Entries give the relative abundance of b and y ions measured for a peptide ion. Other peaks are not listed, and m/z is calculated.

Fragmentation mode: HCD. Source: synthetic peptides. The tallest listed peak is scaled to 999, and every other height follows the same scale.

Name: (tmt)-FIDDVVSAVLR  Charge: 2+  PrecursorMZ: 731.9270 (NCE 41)
175.119 699 y1
288.203 90 y2
377.239 450 b1
387.271 50 y3
458.309 80 y4
490.323 140 b2
545.341 90 y5
605.350 290 b3
644.409 90 y6
720.377 999 b4
743.477 629 y7
819.445 619 b5
858.504 450 y8
918.513 170 b6
973.531 180 y9
1005.545 160 b7
1076.583 100 b8
1086.615 200 y10
1175.651 30 b9

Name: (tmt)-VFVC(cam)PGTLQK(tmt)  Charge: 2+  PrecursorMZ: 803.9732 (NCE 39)
329.239 969 b1
376.276 539 y1
436.774 40 y6++
476.307 999 b2
504.334 360 y2
516.789 20 y7++
575.375 549 b3
617.418 200 y3
718.466 100 y4
735.406 380 b4
775.488 90 y5
872.540 719 y6
889.480 40 b6
990.528 70 b7
1032.571 240 y7
1103.612 30 b8
1131.639 80 y8
1231.671 10 b9
1278.708 110 y9

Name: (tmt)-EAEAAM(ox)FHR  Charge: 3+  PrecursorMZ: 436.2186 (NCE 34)
156.593 50 y2++
175.119 340 y1
230.127 100 y3++
303.644 120 y4++
312.178 320 y2
339.163 120 y5++
359.213 150 b1
374.682 50 y6++
430.250 470 b2
459.246 649 y3
559.292 999 b3
566.768 10 b8++
606.282 240 y4
630.330 849 b4
677.319 110 y5
701.367 410 b5
748.356 40 y6
848.402 40 b6

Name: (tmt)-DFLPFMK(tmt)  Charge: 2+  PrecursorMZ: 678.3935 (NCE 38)
345.197 410 b1
376.222 20 y4++
376.276 210 y1
492.266 609 b2
507.316 170 y2
605.350 559 b3
654.385 80 y3
702.402 40 b4
751.437 999 y4
849.471 80 b5
864.521 110 y5
980.511 30 b6
1011.590 110 y6

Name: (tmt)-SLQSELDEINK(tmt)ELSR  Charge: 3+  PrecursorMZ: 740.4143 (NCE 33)
175.119 200 y1
262.151 50 y2
317.202 140 b1
375.235 180 y3
430.286 110 b2
431.271 50 y5++
488.293 80 y6++
504.278 40 y4
544.835 300 y7++
558.345 150 b3
609.356 999 y8++
645.377 60 b4
666.870 60 y9++
723.412 250 y10++
774.419 210 b5
787.933 40 y11++
831.449 80 y12++
858.483 40 b11++
861.536 20 y5
887.504 60 b6
895.478 40 y13++
923.004 160 b12++
952.020 70 y14++
975.578 30 y6
979.546 40 b13++
1002.531 290 b7
1023.062 160 b14++
1131.573 90 b8
1217.705 20 y8

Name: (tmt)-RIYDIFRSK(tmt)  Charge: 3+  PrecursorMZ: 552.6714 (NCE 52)
193.639 200 b1++
331.713 80 b3++
376.276 490 y1
383.742 30 y4++
386.271 450 b1
389.226 999 b4++
440.284 200 y5++
445.768 40 b5++
463.308 639 y2
499.355 80 b2
662.419 120 b3
777.446 480 b4
890.530 40 b5

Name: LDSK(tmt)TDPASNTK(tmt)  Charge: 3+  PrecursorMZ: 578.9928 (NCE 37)
229.118 160 b2
316.150 30 b3
376.276 380 y1
423.748 250 y6++
477.323 470 y2
529.290 40 b8++
591.366 440 y3
673.408 80 b4
678.398 999 y4
749.435 350 y5
753.930 60 y10++
774.456 60 b5
846.488 529 y6
889.483 759 b6
961.515 50 y7
1057.573 30 b8

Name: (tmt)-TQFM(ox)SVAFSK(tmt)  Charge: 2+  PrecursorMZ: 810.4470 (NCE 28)
331.218 788 b1
376.276 703 y1
459.276 703 b2
463.308 788 y2
606.345 563 b3
610.376 549 y3
681.413 999 y4
753.380 239 b4
780.482 464 y5
840.412 197 b5
867.514 506 y6
939.481 310 b6
1010.518 225 b7
1014.549 141 y7
1157.586 155 b8
1244.618 70 b9
1289.676 98 y9

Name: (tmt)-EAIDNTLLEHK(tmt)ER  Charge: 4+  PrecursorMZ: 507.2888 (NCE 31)
175.119 130 y1
266.831 10 y4+++
331.213 20 y3++
347.540 40 y6+++
359.213 50 b1
385.235 30 y7+++
399.743 150 y4++
418.917 20 y8+++
430.250 400 b2
456.931 10 y9+++
464.264 280 y5++
495.274 20 y10+++
520.806 999 y6++
543.334 260 b3
577.348 569 y7++
627.872 220 y8++
658.361 260 b4
684.893 150 y9++
742.407 120 y10++
772.404 180 b5
798.478 10 y4
873.452 120 b6
986.536 20 b7

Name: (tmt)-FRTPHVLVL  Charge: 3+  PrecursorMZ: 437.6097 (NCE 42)
132.102 90 y1
231.170 30 y2
267.173 20 b2++
317.697 30 b3++
366.224 20 b4++
377.239 10 b1
434.753 999 b5++
484.287 190 b6++
533.340 20 b2
540.829 30 b7++
590.364 10 b8++
731.440 40 b4
868.499 80 b5

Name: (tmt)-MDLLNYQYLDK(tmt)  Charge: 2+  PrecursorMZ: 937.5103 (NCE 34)
361.211 150 b1
376.276 729 y1
476.238 999 b2
491.303 200 y2
589.322 430 b3
604.387 170 y3
702.406 320 b4
767.450 230 y4
816.449 410 b5
895.509 120 y5
979.512 210 b6
1058.572 140 y6
1107.571 240 b7
1172.615 170 y7
1270.634 110 b8
1285.699 90 y8
1383.718 60 b9
1398.783 80 y9
1498.745 130 b10
1513.810 50 y10